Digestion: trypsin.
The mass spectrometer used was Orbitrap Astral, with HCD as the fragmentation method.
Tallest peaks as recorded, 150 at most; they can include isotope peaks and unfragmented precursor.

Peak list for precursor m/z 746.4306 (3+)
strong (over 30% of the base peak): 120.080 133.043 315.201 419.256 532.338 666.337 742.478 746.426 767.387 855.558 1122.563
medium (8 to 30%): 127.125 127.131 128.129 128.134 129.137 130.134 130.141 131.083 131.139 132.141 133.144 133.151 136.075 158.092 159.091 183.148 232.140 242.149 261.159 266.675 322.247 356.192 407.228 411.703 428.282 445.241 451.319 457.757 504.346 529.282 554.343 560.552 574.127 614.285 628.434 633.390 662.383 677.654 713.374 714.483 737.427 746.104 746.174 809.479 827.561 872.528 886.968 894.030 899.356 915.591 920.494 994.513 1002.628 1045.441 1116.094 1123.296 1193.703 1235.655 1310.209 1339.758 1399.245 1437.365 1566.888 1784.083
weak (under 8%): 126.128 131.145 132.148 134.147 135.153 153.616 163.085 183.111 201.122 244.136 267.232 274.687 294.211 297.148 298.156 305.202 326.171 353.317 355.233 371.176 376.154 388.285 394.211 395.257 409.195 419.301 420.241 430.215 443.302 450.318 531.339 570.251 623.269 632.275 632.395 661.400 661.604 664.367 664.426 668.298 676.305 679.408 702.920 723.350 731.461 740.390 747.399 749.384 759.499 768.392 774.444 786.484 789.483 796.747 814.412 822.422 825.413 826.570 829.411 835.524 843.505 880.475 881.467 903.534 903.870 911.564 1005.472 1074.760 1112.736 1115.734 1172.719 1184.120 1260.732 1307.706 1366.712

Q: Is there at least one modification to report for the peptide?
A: Yes, the peptide carries a TMTpro tag on the N-terminus.

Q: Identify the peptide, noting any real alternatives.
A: [+304.2071]-NIPLLFLQNITGFMVGR
Confidence: firm, 99%

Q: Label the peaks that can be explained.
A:
746.426	parent(3+)
120.080	imm. F
532.338	b2
742.478	b4
767.387	y7
855.558	b5
1122.563	y10
666.337	y6
419.256	b1
132.141	reporter
128.134	reporter
128.129	reporter
130.141	reporter
242.149	int. LQ
1002.628	b6
232.140	y2
714.483	a4
504.346	a2
261.159	int. LF
133.144	reporter
994.513	y9
127.125	reporter
158.092	y1-NH3
1235.655	y11
133.151	reporter
127.131	reporter
827.561	a5
130.134	reporter
131.139	reporter
129.137	reporter
356.192	int. LQN
768.392	y7 isotope
135.153	reporter
126.128	reporter
134.147	reporter
131.145	reporter
132.148	reporter
880.475	y8

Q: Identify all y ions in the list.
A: y2, y6, y7, y8, y9, y10 and y11.

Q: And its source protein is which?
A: Methylcrotonoyl-CoA carboxylase beta chain, mitochondrial (MCCC2, Q9HCC0), residues 395 to 411.

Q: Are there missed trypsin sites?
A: None.